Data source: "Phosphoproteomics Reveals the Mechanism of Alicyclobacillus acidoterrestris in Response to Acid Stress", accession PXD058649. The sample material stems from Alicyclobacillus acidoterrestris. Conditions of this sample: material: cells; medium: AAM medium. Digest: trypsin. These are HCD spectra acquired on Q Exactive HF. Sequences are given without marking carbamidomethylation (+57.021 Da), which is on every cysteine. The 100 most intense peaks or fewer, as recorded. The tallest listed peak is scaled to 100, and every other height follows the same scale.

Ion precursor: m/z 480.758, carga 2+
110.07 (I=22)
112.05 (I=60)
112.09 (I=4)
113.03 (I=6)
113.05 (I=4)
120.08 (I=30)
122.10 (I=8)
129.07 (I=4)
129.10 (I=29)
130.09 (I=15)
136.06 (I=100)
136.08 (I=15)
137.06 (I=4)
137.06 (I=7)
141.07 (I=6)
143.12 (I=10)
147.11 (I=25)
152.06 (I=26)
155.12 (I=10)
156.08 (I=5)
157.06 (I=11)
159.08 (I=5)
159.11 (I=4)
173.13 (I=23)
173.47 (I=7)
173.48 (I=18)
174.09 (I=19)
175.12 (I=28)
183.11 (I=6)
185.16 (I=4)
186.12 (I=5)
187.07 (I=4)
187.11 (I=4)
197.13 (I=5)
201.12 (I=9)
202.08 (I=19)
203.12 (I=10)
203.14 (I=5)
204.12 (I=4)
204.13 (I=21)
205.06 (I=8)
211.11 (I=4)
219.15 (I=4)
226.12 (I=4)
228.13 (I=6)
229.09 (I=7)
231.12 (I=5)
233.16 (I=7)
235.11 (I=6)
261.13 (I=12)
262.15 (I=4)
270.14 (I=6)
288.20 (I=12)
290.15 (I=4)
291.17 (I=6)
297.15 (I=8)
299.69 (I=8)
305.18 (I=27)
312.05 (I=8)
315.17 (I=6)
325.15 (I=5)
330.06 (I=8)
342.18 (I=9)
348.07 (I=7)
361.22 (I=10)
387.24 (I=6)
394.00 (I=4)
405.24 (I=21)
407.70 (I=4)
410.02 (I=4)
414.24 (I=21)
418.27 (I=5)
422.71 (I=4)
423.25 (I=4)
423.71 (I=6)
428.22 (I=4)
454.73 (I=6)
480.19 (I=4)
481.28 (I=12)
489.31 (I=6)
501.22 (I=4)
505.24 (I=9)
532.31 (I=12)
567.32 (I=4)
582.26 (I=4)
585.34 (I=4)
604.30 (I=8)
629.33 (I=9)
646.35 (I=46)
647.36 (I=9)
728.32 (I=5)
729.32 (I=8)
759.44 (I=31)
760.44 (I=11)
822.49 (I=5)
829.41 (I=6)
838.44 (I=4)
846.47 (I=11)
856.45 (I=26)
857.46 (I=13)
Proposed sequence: NSLNNLTGK, 99%
Modified residues: none
Theoretical neutral mass: 959.5036 Da
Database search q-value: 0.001
From protein: Small ribosomal subunit protein uS3 (rpsC, T0BPA8)
Residues the ladder does not order: none
Assignments:
ion	m/z
y1-H2O	129.10
y1-NH3	130.09
y1	147.11
a2	174.09
y2-H2O	186.12
y2-NH3	187.11
y4-NH3++	201.12
b2	202.08
y2	204.13
b3-H2O	297.15
y3	305.18
b3	315.17
internal LNN	342.18
y4	418.27
y5	532.31
y6-NH3	629.33
y6	646.35
y6 iso1	647.36
y7	759.44
y7 iso1	760.44
y8	846.47